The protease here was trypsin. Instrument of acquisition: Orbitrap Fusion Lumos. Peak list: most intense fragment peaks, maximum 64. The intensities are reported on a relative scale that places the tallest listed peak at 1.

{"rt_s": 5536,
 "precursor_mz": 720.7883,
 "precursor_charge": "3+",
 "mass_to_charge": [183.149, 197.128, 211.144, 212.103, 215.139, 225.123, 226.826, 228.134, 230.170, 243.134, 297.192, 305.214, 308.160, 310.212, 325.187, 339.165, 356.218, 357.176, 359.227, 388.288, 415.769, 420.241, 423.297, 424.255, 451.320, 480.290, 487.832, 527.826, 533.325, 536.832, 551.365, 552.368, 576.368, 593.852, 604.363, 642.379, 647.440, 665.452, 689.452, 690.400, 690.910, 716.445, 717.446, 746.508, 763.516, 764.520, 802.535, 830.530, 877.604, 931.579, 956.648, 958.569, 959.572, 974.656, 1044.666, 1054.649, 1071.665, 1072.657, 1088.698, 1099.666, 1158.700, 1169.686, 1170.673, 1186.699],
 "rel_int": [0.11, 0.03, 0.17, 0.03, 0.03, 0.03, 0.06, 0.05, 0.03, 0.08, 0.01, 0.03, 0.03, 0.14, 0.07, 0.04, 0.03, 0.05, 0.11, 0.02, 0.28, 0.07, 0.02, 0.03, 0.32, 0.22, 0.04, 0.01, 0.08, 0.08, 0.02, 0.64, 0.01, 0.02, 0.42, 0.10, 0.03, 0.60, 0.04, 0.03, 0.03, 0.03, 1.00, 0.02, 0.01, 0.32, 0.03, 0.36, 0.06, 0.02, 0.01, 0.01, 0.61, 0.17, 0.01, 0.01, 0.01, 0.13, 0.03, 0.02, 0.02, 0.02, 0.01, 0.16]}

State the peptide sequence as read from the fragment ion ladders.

The neutral mass of the precursor (m/z 720.7883, 3+) is 2159.343 Da.

y ladder from the C-terminus, baseline water + proton = 19.018:
y1 451.320: +432.302 = K(+304.21)
y2 552.368: +101.048 = T
y3 665.452: +113.084 = L/I
y4 764.520: +99.068 = V
y5 877.604: +113.084 = L/I
y6 974.656: +97.052 = P
y7 1088.698: +114.042 = N
Whole peptide (MH+) minus the last y ion: 1071.65 = an unread stretch

Starting from a proton (1.007), the b series reads from the N-terminus:
b1 420.241: +419.234 = D with the terminal +304.21
b2 533.325: +113.084 = L/I
b3 604.363: +71.038 = A
b4 717.446: +113.083 = L/I
b5 830.530: +113.084 = L/I
b6 959.572: +129.042 = E
b7 1072.657: +113.085 = L/I
b8 1186.699: +114.042 = N

The peptide matched here is [TMTpro]-DLALIEINPLVITK[TMTpro]; its mass is calculated as 2159.343 Da. The mass differences alone cannot distinguish L from I.

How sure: almost certain, 99%
Peak assignments:
  451.320 y1+
  552.368 y2+
  665.452 y3+
  764.520 y4+
  877.604 y5+
  974.656 y6+
  487.832 y6++
  1088.698 y7+
  420.241 b1+
  533.325 b2+
  604.363 b3+
  717.446 b4+
  830.530 b5+
  959.572 b6+
  1072.657 b7+
  1186.699 b8+
  647.440 y3-H2O+
  746.508 y4-H2O+
  956.648 y6-H2O+
  1071.665 y7-NH3+
  1054.649 b7-H2O+
  576.368 a3+
  689.452 a4+
  802.535 a5+
  931.579 a6+
  1044.666 a7+
  1158.700 a8+
  183.149 int(PL-CO)
  197.128 int(IT-H2O)
  211.144 int(PL)
  212.103 int(NP)
  215.139 int(IT)
  225.123 int(IE-H2O)
  228.134 int(IN)
  243.134 int(IE)
  310.212 int(PLV)
  325.187 int(INP)
  339.165 int(EIN-H2O)
  356.218 int(LIE)
  357.176 int(EIN)
  423.297 int(PLVI)
  424.255 int(NPLV)
  305.214 tag ion